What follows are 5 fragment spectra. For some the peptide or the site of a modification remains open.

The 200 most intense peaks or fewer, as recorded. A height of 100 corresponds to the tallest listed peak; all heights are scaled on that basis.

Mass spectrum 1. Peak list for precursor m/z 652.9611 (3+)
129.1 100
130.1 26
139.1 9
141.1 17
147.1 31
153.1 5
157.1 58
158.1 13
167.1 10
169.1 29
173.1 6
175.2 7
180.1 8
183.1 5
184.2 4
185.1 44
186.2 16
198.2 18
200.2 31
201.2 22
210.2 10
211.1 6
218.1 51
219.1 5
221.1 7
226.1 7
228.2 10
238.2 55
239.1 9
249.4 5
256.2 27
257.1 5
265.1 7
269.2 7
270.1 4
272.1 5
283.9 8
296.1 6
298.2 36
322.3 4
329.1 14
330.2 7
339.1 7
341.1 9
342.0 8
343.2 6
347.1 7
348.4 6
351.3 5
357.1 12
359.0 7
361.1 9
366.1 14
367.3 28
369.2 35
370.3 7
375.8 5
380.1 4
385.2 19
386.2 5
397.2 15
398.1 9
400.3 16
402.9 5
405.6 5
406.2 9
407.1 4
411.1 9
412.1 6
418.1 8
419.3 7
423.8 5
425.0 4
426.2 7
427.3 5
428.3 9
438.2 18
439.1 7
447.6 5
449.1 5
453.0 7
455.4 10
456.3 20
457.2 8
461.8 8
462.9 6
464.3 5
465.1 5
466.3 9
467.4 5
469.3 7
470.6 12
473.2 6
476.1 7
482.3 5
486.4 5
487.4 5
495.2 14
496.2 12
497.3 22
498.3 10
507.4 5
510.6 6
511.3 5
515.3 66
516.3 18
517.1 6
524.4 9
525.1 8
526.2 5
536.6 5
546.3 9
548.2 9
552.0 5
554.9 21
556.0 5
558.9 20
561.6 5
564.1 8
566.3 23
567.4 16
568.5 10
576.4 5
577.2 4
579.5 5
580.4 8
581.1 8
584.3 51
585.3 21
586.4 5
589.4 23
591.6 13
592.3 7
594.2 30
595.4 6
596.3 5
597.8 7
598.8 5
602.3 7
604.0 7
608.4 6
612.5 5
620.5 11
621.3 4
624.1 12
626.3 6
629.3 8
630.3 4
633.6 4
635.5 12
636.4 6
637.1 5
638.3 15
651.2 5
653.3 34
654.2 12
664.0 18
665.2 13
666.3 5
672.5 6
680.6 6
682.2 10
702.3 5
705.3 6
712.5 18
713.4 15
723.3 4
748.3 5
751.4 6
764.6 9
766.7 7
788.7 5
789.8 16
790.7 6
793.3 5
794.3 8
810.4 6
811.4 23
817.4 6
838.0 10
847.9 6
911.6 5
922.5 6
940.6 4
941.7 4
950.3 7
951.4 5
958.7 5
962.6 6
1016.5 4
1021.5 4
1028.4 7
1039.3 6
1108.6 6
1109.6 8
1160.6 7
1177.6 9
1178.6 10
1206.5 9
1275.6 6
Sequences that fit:
  SPAEAKS(+79.97)PAEVKS(+79.97)PAEAK (prob. 99%)
Intensity explained: 37% | From protein: Neurofilament heavy polypeptide (Nefh, P19246) | Neutral mass: 1955.861 Da | Residues whose order the peaks leave open: S1-P2, K6-S7, A9-E10, A15-E16
Ions assigned: 129.1 y(1)-H2O; 147.1 y(1); 157.1 a(2); 185.1 b(2); 200.2 y(2)-H2O; 218.1 y(2); 228.2 a(3); 238.2 b(3)-H2O; 256.2 b(3); 385.2 b(4); 386.2 b(4) M+1; 400.3 y(4)-H2O; 418.1 y(4); 438.2 b(5)-H2O; 439.1 b(5)-H2O M+1; 455.4 y(8)^2; 456.3 b(5); 457.2 b(5) M+1; 497.3 y(5)-H2O; 515.3 y(5); 516.3 y(5) M+1; 566.3 b(6)-H2O; 584.3 b(6) or y(6)-H3PO4; 589.4 b(12)-H3PO4^2; 620.5 parent-H3PO4^3; 638.3 b(12)^2 or y(12)-H3PO4^2; 682.2 y(6); 712.5 y(7)-H3PO4; 810.4 y(7); 811.4 y(8)-H3PO4; 838.0 y(16)-H3PO4^2; 1108.6 y(11)-H3PO4; 1109.6 y(10); 1177.6 b(12)-H3PO4; 1206.5 y(11)

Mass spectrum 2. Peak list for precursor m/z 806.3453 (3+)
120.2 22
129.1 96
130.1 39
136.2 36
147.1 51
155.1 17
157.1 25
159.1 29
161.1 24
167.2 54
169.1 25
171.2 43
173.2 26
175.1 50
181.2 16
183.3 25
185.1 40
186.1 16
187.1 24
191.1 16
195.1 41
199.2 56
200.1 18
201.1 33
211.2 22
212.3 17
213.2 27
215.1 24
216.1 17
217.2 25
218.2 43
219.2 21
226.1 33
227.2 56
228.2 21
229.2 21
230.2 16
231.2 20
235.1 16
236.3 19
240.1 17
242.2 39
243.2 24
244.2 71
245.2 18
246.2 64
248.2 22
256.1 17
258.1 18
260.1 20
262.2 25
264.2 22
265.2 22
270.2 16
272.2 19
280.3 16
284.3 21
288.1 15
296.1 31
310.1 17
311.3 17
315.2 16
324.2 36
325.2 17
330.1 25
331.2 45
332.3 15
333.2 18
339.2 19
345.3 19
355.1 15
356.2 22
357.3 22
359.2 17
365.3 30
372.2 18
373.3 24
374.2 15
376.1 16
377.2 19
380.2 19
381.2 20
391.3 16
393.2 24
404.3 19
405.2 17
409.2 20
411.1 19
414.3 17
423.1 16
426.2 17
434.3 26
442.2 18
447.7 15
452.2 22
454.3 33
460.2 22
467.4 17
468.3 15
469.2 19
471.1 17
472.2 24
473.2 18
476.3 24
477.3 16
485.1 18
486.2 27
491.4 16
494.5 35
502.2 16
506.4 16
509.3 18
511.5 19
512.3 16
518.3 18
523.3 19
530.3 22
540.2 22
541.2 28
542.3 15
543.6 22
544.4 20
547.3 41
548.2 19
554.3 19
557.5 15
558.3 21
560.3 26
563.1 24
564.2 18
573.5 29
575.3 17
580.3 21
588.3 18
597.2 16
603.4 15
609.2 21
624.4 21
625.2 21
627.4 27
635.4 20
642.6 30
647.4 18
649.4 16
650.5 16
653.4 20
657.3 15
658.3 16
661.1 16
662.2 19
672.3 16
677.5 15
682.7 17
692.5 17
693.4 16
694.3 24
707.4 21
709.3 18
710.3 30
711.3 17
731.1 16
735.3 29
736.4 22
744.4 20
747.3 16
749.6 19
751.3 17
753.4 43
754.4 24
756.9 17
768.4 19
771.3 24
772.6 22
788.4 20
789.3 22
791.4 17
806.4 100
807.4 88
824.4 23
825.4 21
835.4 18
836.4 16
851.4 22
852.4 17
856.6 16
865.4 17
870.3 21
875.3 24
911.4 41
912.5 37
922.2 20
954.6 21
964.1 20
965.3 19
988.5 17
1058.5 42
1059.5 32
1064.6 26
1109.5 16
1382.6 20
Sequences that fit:
  ETKLS(+79.97)TEPS(+79.97)PEFSNYSEIAK (prob. 80%)
  ETKLST(+79.97)EPS(+79.97)PEFSNYSEIAK (prob. 10%)
From protein: Reticulon-4 (Rtn4, Q99P72) | Neutral mass: 2416.014 Da
Ions assigned (top candidate): 129.1 y(1)-H2O; 136.2 imm. Y; 147.1 y(1); 218.2 y(2); 331.2 y(3); 359.2 b(3); 454.3 b(4)-H2O; 460.2 y(4); 472.2 b(4); 541.2 b(5)-H3PO4; 547.3 y(5); 548.2 y(5) M+1; 710.3 y(6); 711.3 y(6) M+1; 771.3 b(7)-H3PO4; 824.4 y(7); 911.4 y(8); 1058.5 y(9); 1059.5 y(9) M+1

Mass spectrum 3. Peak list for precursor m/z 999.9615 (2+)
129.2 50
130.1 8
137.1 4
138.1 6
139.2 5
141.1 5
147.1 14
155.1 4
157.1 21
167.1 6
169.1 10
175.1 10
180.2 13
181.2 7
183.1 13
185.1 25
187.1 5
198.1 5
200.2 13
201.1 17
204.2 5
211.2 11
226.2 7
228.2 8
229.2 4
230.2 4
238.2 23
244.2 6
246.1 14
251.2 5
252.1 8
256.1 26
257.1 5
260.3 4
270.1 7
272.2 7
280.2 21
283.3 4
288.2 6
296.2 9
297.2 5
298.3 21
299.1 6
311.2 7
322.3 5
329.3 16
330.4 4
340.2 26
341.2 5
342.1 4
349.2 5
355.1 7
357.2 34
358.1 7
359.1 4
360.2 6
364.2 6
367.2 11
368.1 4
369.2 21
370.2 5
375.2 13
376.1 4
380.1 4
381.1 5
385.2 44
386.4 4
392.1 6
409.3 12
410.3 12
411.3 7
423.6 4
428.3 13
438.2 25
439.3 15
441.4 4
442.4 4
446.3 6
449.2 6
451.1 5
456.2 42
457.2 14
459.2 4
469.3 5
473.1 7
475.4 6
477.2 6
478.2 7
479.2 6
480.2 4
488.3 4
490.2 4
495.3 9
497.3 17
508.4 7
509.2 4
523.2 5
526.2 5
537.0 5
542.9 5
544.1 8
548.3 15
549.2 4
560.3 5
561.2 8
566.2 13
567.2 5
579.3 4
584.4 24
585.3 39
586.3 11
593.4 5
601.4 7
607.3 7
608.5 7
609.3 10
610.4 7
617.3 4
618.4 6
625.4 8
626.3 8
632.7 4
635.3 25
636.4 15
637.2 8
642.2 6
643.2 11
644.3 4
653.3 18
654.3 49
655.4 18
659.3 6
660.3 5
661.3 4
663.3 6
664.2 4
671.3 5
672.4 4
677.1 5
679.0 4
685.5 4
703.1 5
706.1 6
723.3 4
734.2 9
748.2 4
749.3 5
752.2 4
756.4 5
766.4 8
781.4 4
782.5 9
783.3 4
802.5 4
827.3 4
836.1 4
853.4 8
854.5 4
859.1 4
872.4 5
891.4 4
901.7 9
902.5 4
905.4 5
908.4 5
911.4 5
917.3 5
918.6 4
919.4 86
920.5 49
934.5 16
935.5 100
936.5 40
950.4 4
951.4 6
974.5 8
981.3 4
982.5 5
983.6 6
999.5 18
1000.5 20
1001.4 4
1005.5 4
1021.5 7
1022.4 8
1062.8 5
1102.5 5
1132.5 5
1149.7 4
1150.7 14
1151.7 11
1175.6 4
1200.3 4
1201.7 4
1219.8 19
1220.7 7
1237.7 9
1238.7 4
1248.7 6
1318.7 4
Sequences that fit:
  SPAEAKS(+79.97)PAEAKS(+79.97)PIEVK (prob. 99%)
Intensity explained: 39% | From protein: Neurofilament heavy polypeptide (Nefh, P19246) | Neutral mass: 1997.908 Da | Residues whose order the peaks leave open: S1-P2, P8-A9, A11-S13
Ions assigned: 129.2 y(1)-H2O; 147.1 y(1); 157.1 a(2); 167.1 b(2)-H2O; 185.1 b(2); 238.2 b(3)-H2O; 246.1 y(2); 256.1 b(3); 357.2 a(4) or y(3)-H2O; 367.2 b(4)-H2O; 368.1 b(4)-H2O M+1; 375.2 y(3); 376.1 y(3) M+1; 385.2 b(4); 386.4 b(4) M+1; 428.3 a(5); 438.2 b(5)-H2O; 456.2 b(5); 457.2 b(5) M+1; 488.3 y(4); 566.2 b(6)-H2O; 584.4 b(6); 585.3 y(5); 586.3 y(5) M+1; 653.3 b(7)-H3PO4; 654.3 y(6)-H3PO4; 655.4 y(6)-H3PO4 M+1; 782.5 y(7)-H3PO4; 783.3 y(7)-H3PO4 M+1; 853.4 y(8)-H3PO4; 854.5 y(8)-H3PO4 M+1; 919.4 b(9); 920.5 b(9) M+1; 934.5 y(8)-NH3; 950.4 b(10)-H3PO4; 951.4 y(8); 982.5 y(9)-H3PO4; 1021.5 b(11)-H3PO4; 1102.5 b(11)-NH3; 1149.7 b(12)-H3PO4; 1150.7 y(11)-H3PO4; 1248.7 y(11)

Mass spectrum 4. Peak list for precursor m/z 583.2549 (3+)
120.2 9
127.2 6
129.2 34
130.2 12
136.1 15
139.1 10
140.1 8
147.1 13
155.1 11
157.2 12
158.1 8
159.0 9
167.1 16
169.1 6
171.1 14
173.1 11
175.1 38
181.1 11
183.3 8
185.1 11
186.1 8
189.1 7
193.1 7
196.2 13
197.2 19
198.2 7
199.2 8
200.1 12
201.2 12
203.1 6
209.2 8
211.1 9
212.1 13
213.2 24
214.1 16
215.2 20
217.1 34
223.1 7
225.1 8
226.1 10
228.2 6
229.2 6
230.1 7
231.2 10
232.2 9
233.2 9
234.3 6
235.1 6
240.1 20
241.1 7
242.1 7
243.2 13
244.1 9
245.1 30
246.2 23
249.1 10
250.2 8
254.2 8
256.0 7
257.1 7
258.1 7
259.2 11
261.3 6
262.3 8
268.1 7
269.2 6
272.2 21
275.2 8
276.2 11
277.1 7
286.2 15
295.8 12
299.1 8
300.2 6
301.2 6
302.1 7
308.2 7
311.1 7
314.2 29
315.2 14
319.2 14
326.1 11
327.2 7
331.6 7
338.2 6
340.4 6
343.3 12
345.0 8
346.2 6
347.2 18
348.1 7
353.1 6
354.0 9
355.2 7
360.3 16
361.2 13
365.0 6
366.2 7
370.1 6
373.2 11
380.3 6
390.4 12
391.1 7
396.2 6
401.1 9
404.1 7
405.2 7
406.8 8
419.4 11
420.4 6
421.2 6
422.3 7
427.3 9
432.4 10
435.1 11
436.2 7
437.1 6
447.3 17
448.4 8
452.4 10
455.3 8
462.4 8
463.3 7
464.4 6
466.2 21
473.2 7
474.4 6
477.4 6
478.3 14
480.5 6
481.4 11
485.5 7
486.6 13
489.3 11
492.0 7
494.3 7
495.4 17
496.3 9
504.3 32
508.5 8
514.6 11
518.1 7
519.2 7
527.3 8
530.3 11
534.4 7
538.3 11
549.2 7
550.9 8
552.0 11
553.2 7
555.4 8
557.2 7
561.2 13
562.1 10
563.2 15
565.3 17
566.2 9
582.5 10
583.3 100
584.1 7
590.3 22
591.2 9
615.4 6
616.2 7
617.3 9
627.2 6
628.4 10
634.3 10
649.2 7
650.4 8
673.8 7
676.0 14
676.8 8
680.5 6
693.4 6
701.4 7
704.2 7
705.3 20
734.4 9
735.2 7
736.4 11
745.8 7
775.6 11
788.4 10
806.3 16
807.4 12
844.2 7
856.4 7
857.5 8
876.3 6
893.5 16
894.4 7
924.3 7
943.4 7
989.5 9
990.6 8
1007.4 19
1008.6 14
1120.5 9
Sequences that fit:
  ESS(+79.97)PFINSTDTEKGR (prob. 95%)
  ES(+79.97)SPFINSTDTEKGR (prob. 5%)
Intensity explained: 14% | From protein: Solute carrier family 12 member 5 (Slc12a5, Q91V14) | Neutral mass: 1746.743 Da | Residues whose order the peaks leave open: E1-S2, S3-P4, K13-G14
Ions assigned (top candidate): 175.1 y(1); 189.1 a(2); 217.1 b(2); 360.3 y(3); 447.3 y(8)^2; 489.3 y(4); 504.3 y(9)^2; 561.2 y(10)^2; 590.3 y(5); 591.2 y(5) M+1; 634.3 y(11)^2; 705.3 y(6); 806.3 y(7); 893.5 y(8); 894.4 y(8) M+1; 1007.4 y(9); 1120.5 y(10)

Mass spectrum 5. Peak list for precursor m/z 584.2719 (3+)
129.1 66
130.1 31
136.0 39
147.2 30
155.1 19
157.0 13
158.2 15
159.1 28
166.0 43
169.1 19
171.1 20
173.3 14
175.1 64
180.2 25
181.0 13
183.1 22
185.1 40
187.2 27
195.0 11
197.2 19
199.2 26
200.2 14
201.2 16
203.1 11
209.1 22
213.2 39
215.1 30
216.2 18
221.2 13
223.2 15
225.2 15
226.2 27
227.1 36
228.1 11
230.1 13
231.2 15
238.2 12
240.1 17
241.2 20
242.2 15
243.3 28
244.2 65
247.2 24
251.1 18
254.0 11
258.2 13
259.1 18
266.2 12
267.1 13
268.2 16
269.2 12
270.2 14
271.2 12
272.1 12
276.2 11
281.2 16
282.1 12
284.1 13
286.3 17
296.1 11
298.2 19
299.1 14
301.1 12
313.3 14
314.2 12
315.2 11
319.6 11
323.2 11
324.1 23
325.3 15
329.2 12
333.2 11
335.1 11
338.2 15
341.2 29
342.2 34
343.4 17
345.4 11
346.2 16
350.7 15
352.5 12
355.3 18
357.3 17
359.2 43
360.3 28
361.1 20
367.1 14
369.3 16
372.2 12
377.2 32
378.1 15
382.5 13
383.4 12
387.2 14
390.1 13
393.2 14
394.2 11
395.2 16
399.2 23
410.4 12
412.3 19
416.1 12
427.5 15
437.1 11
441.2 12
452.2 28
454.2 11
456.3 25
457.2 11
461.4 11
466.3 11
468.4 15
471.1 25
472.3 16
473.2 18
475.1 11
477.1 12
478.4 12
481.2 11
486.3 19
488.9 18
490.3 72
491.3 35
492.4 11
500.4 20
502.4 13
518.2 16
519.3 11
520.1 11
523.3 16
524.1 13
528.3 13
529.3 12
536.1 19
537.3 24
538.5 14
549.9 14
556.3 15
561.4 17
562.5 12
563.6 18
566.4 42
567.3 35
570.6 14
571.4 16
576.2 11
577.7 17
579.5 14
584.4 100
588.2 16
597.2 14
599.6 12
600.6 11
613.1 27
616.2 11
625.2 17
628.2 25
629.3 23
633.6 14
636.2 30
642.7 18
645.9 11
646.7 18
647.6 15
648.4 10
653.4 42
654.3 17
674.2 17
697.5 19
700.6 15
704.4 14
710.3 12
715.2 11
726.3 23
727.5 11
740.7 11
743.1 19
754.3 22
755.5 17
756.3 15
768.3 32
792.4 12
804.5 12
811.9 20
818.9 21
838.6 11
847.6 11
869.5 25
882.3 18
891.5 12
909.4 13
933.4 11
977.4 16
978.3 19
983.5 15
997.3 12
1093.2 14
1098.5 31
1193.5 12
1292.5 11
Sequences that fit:
  QDPSVKWLDPSSS(+79.97)PK (prob. 30%)
  QDPSVKWLDPS(+79.97)SSPK (prob. 10%)
  QDPS(+79.97)VKWLDPSSSPK (prob. 5%)
  QDPSVKWLDPSS(+79.97)SPK (prob. 5%)
Neutral mass: 1749.794 Da
Ions assigned (top candidate): 129.1 y(1)-H2O; 147.2 y(1); 159.1 imm. W; 227.1 b(2)-NH3 or y(2)-NH3; 244.2 y(2) or b(2); 313.3 y(3)-H3PO4 or a(3); 341.2 b(3); 399.2 y(7)^2; 471.1 y(12)^3; 613.1 y(10)^2; 811.9 y(14)^2

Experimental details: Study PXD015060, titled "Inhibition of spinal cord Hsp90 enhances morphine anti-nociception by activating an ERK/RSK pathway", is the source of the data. The sample is from Mus musculus. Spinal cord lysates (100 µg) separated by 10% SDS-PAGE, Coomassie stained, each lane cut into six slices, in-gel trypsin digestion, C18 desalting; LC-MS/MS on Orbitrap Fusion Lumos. Acquired on Orbitrap Fusion Lumos. Fragment tolerance: 0.5 m/z.